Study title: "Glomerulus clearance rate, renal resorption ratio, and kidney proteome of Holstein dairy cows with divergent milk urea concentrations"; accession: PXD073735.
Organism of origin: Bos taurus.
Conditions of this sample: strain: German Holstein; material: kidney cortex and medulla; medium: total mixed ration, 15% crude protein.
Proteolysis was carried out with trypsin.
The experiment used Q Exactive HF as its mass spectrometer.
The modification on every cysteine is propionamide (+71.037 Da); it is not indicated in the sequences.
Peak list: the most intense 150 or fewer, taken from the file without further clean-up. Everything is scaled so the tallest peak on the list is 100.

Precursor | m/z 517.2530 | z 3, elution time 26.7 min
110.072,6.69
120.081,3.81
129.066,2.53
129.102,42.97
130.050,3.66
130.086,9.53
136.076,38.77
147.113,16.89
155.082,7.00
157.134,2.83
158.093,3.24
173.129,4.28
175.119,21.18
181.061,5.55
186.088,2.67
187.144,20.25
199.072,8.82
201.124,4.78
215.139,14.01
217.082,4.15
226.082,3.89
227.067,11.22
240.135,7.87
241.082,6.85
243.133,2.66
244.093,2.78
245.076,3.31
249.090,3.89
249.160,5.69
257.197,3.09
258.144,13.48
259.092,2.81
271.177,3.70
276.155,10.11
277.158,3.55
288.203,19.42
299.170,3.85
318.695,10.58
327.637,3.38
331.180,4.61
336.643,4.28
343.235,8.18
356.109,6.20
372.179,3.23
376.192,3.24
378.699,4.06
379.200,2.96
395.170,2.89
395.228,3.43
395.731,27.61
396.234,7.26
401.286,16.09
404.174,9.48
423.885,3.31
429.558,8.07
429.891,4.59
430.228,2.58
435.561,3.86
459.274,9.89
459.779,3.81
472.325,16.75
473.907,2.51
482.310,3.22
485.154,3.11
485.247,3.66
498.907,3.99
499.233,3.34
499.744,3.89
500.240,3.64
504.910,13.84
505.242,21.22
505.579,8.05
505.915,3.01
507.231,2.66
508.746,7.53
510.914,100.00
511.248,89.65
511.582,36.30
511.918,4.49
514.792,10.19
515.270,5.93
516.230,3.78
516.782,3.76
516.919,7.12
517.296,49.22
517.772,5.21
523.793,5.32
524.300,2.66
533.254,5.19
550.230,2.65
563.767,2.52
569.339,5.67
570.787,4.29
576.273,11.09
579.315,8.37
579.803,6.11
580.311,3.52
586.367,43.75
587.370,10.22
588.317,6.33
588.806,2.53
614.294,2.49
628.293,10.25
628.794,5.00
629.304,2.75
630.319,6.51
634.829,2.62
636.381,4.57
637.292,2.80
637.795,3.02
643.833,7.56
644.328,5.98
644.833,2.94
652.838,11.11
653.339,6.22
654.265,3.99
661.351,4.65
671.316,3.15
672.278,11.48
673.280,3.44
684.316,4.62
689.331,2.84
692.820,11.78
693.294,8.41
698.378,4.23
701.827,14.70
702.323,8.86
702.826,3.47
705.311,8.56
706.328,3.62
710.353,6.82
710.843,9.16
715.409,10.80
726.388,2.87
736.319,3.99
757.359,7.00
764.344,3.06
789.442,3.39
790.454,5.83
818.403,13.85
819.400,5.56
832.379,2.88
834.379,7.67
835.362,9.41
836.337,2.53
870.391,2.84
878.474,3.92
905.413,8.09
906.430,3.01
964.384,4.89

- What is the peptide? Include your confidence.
  M(+15.99)TAHTNYENAIIR (confidence 99%)

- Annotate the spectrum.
  175.119 → y1+
288.203 → y2+
401.286 → y3+
472.325 → y4+
586.367 → y5+
715.409 → y6+
878.474 → y7+
249.090 → b2+
672.278 → b6+
336.643 → b6++
964.384 → b8+
158.093 → y1-NH3+
271.177 → y2-NH3+
569.339 → y5-NH3+
698.378 → y6-NH3+
654.265 → b6-H2O+
327.637 → b6-H2O++
299.170 → internal-NAI
110.072 → immonium H
136.076 → immonium Y
587.370 → y5+ 13C
673.280 → b6+ 13C